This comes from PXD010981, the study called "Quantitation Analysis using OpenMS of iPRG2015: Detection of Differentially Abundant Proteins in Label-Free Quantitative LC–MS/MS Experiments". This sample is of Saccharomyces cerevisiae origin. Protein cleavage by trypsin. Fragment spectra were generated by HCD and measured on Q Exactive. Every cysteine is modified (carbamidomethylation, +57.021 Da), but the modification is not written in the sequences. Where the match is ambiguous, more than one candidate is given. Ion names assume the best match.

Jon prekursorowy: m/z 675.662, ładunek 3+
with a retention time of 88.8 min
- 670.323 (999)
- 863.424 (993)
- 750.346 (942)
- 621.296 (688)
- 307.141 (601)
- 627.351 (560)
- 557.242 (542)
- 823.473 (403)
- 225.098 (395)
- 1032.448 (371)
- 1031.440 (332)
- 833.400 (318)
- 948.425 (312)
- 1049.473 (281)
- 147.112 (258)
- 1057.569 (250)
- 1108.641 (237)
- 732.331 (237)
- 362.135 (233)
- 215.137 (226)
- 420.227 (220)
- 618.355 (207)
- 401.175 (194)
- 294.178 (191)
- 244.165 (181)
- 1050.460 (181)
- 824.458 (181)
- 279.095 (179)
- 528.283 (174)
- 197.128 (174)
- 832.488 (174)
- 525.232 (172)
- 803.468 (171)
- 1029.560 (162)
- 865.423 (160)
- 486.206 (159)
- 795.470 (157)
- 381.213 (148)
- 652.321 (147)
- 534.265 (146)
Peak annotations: y1 +K = 147.112, y2 +C = 307.141, y3 +L = 420.227, y4 +N = 534.265, y5 +S = 621.296, y6 +E = 750.346, y7 +L = 863.424, b2 +SH = 225.098, b4 +FN = 486.206, b5 +A = 557.242, b6 +L = 670.323, b7 +Y = 833.400, b8 +D = 948.425, b9 +T = 1049.473, b9++ = 525.232, y6-H2O = 732.331, b6-H2O = 652.321, b9-H2O = 1031.440, b9-NH3 = 1032.448, internal TL-H2O = 197.128, internal TL = 215.137, internal YD = 279.095
Proposed peptide: SHFNALYDTLLESNLCK
Match probability: 99%
Alternative assignments: nothing close
Chemical formula: C89H137N23O29S
Matched intensity: 69%
Bond coverage: 14 of 16
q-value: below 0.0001
Protein's organism: Saccharomyces cerevisiae
Order not shown by the fragments: S1-H2, F3-N4